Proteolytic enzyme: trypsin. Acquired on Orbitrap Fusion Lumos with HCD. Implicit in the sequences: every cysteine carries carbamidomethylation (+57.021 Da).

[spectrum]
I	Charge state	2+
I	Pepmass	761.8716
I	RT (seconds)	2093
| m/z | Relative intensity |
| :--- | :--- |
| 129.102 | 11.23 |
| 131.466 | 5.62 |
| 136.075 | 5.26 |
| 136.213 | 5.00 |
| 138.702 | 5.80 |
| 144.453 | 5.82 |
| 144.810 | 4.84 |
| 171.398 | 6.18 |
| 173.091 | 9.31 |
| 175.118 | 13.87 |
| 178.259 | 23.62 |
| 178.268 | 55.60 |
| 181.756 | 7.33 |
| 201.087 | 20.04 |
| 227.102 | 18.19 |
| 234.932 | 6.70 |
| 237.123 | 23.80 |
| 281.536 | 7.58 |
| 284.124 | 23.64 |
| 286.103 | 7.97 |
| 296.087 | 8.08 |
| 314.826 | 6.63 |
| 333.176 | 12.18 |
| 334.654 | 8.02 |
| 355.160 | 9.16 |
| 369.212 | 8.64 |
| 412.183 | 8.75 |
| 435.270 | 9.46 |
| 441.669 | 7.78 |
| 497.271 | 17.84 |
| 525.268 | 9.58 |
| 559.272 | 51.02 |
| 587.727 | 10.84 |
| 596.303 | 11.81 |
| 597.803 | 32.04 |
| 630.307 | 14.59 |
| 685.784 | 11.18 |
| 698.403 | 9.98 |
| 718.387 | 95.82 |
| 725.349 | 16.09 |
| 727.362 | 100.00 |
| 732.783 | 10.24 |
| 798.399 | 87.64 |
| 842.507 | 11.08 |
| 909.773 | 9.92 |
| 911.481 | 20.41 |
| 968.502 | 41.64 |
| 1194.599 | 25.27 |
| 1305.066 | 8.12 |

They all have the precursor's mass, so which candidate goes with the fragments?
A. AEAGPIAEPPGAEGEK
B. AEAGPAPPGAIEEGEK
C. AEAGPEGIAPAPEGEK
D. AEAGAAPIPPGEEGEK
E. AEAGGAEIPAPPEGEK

Answer: C

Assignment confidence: very high
Peak labels:
129.102  y1-18
173.091  a2
201.087  b2
227.102  internal-PE
284.124  internal-GPE
333.176  y3
355.160  internal-EAGP
559.272  y5
597.803  y12(2+)
630.307  y6
725.349  b8
727.362  y7
798.399  y8
911.481  y9
968.502  y10
1194.599  y12